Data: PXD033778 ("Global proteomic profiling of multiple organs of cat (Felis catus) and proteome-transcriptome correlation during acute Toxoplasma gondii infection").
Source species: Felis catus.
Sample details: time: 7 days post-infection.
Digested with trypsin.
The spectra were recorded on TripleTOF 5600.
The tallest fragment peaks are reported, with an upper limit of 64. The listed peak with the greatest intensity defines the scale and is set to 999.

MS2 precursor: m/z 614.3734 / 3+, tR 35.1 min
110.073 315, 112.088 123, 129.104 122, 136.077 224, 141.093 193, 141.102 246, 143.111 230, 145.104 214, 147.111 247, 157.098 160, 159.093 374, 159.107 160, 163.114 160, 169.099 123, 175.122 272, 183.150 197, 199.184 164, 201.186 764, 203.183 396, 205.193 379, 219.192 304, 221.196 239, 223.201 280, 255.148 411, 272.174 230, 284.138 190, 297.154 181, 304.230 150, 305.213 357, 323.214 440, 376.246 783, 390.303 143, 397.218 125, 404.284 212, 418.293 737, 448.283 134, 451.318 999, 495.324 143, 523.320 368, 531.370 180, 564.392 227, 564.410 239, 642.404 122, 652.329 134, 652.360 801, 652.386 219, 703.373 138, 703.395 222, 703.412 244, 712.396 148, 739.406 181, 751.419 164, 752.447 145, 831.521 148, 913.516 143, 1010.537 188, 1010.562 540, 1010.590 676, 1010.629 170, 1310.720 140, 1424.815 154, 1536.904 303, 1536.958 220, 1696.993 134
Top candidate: [+304.2054]-ILSGRPPLGFLNPR
Match confidence: 99%
Modifications: an iTRAQ 8-plex tag on the N-terminus
Elemental formula: C78[13C]7H141N24[15N]O20
Theoretical neutral mass: 1840.0990 Da
Protein match: Tripeptidyl-peptidase 1 (TPP1, A0ABI7Z7Q4)
Location: 493-506
Residues the ladder does not order: S3-R5, P7-L8, G9-N12
Assignments:
- 112.088: imm. R-NH3
- 175.122: y1
- 255.148: y2-NH3
- 272.174: y2
- 305.213: whole tag
- 390.303: a1
- 418.293: b1
- 703.395: y6
- 703.412: y13-H2O^2+
- 831.521: b5
- 913.516: y8
- 1010.590: y9
- 1310.720: y12